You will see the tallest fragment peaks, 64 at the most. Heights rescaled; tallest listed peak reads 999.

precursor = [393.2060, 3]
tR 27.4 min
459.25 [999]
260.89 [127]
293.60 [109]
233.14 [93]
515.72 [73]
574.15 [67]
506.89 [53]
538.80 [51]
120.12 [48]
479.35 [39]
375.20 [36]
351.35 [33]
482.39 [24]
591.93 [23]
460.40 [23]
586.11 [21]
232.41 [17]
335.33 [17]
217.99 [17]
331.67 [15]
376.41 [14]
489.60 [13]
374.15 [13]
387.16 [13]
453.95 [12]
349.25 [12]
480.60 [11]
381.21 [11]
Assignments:
ion	m/z
a2+	233.14
b2+	260.89
y4++	293.60
y7++	459.25
y8++	515.72
y4+	586.11
b5+	591.93
Peptide: FLSEDPWKR
How sure: 99%
Alternatives: none
Calculated mass: 1176.5928 Da
Share of listed intensity explained: 73%
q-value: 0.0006
Organism: Trichococcus patagoniensis
Observed mass: 1176.596 Da

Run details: Taxonomy: Trichococcus patagoniensis. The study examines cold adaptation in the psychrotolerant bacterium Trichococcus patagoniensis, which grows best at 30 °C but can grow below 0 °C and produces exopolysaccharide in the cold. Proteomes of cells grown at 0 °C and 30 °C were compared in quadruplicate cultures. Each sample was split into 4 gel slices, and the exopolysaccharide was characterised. The sample: strain: DSM 18806T; material: cells; treatment: growth at 30 °C; extract: French press lysate, in-gel tryptic digest; fraction: gel slice d. Proteins were digested with trypsin. Note that the data were acquired on LTQ Orbitrap with CID fragmentation. Low-resolution MS/MS; allow 0.5 m/z on fragment masses.